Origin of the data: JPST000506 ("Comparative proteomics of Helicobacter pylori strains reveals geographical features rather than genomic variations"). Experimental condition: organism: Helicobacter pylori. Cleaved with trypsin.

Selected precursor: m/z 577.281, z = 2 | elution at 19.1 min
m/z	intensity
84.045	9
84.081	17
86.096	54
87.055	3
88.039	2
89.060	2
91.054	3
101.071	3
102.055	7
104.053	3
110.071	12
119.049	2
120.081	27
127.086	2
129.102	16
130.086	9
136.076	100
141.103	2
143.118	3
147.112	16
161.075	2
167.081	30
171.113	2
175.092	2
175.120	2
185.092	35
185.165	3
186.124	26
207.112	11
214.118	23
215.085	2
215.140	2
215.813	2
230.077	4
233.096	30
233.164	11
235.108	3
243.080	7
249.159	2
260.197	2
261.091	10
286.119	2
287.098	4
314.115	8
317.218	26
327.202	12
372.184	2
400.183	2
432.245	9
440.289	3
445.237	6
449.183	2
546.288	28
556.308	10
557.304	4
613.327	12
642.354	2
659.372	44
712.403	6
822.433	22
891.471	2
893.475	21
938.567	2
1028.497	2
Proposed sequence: EMAYLNDGLK (confidence 0.99)
Chemical formula: C50H80N12O17S
Theoretical neutral mass: 1152.5485 Da
Intensity explained: 64%
Backbone bonds with an ion: 8 of 9
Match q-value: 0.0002
From protein: DNA gyrase subunit B (gyrB, P55992)
Order not fixed by the main ion series: E1-M2
Annotated peaks: {"147.112": "y1", "260.197": "y2", "317.218": "y3", "432.245": "y4", "546.288": "y5", "659.372": "y6", "822.433": "y7", "893.475": "y8", "261.091": "b2", "129.102": "y1-18", "130.086": "y1-17", "642.354": "y6-17", "243.080": "b2-18", "314.115": "b3-18", "102.055": "a1", "233.096": "a2", "143.118": "internal GL-28", "171.113": "internal GL", "207.112": "internal AY-28", "230.077": "internal ND", "235.108": "internal AY", "287.098": "internal NDG", "400.183": "internal LNDG", "84.045": "imm(E-18)", "84.081": "imm(K-17)", "86.096": "imm(L/I)", "87.055": "imm(N)", "88.039": "imm(D)", "104.053": "imm(M)", "136.076": "imm(Y)"}